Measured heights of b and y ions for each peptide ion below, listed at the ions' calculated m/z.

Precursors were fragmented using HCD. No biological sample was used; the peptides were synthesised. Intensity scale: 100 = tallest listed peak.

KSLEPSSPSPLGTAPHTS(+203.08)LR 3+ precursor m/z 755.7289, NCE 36
	175.119 <9> y(1)
	216.134 <3> b(2)
	329.218 <3> b(3)
	457.235 <7> b(9)++
	458.261 <25> b(4)
	505.761 <3> b(10)++
	578.314 <3> y(3)
	642.346 <6> b(6)
	679.362 <8> y(4)
	729.378 <18> b(7)
	793.912 <3> b(16)++
	816.421 <7> y(5)
	913.474 <100> y(6)
	984.511 <8> y(7)
	1085.559 <9> y(8)
	1123.599 <3> b(11)
	1142.580 <24> y(9)
	1255.664 <7> y(10)
	1352.706 <13> b(14)
	1536.802 <3> y(13)

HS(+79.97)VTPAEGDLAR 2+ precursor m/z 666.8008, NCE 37
	175.119 <55> y(1)
	305.065 <23> b(2)
	359.240 <43> y(3)
	531.289 <27> y(5)
	731.368 <9> y(7)
	828.421 <100> y(8)
	929.469 <39> y(9)
	1028.537 <29> y(10)

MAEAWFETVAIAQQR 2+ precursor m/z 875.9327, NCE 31
	175.119 <10> y(1)
	203.085 <26> b(2)
	303.178 <9> y(2)
	332.127 <37> b(3)
	403.165 <30> b(4)
	431.236 <12> y(3)
	502.273 <45> y(4)
	589.244 <12> b(5)
	615.357 <24> y(5)
	686.394 <68> y(6)
	736.312 <8> b(6)
	785.463 <27> y(7)
	886.510 <48> y(8)
	1015.553 <66> y(9)
	1162.621 <100> y(10)
	1348.701 <39> y(11)
	1419.738 <15> y(12)